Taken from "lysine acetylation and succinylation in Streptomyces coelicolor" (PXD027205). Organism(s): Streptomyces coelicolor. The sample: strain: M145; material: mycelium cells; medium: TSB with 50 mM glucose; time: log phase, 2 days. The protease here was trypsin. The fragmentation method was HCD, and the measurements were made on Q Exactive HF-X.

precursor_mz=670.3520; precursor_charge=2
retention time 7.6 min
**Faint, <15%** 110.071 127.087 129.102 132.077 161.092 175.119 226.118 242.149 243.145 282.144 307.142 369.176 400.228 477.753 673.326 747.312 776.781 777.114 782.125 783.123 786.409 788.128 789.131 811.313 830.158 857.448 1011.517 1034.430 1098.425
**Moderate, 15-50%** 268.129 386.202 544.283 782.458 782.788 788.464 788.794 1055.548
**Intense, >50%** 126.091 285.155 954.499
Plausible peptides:
1. NK[Acetyl]TPALEGSPQR [99%]
Modifications: acetylation on K2 | Elemental formula: C56H94N18O20 | Precursor mass error: +0.2 ppm | Matched intensity: 66% | Cleavages seen: 8 of 11 | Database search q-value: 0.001 | Protein's organism: Streptomyces coelicolor | Observed mass: 1338.689 Da | Order not fixed by the main ion series: N1-K2, G8-S9, P10-Q11
Fragment annotation: y9 (954.499), imm. K(ac)-NH3 (126.091), b2 (285.155), y10 (1055.548), b3 (386.202), y5 (544.283), b2-NH3 (268.129), y6 (673.326), y7 (786.409), b3-NH3 (369.176), y1 (175.119), y9^2 (477.753), y8 (857.448), internal PQ (226.118), y3 (400.228)